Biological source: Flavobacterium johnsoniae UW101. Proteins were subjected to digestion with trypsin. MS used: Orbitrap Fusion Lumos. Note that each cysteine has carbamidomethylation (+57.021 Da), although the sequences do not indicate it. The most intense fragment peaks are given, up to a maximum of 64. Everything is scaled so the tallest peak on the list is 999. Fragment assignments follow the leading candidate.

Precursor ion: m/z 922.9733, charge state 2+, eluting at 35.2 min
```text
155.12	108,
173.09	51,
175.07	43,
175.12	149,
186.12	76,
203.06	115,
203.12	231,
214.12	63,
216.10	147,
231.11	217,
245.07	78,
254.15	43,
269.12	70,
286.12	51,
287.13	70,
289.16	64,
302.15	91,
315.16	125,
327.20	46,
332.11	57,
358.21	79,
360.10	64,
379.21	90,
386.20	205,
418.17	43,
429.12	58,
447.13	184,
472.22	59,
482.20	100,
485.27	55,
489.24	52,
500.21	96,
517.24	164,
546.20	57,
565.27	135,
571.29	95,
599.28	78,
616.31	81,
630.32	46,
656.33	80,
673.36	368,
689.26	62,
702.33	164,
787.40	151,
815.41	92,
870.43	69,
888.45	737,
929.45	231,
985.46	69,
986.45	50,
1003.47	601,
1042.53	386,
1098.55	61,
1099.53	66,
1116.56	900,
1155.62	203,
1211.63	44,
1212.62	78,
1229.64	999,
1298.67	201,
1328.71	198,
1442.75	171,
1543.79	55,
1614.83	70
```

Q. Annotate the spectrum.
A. 173.09 -> int(AT), 175.07 -> int(SS), 175.12 -> y1+, 186.12 -> int(NV-CO), 203.12 -> a2+, 214.12 -> int(NV), 216.10 -> int(TN), 231.11 -> b2+, 269.12 -> int(ATN-H2O), 287.13 -> int(ATN), 289.16 -> y2+, 302.15 -> b3+, 315.16 -> int(TNV), 327.20 -> int(NVI), 386.20 -> int(ATNV), 418.17 -> int(MATN), 489.24 -> a5+, 500.21 -> b5-NH3+, 517.24 -> b5+, 599.28 -> b6-NH3+, 616.31 -> b6+, 656.33 -> y6-NH3+, 673.36 -> y6+, 787.40 -> y7+, 870.43 -> y8-H2O+, 888.45 -> y8+, 985.46 -> y9-H2O+, 986.45 -> y9-NH3+, 1003.47 -> y9+, 1098.55 -> y10-H2O+, 1099.53 -> y10-NH3+, 1116.56 -> y10+, 1211.63 -> y11-H2O+, 1212.62 -> y11-NH3+, 1229.64 -> y11+, 1328.71 -> y12+, 1442.75 -> y13+, 1543.79 -> y14+, 1614.83 -> y15+

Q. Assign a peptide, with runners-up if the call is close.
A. VMATNVILDTNPSSINR (0.99)

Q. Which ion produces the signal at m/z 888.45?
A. The signal at m/z 888.45 is annotated y8+: the last 8 residues (TNPSSINR), charge 1+.

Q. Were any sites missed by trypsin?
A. Count: 0.

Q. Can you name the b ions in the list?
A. b2, b3, b5 and b6.

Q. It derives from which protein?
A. Glycine cleavage H-protein (Fjoh_4452, A5FBF7), residues 77 to 93.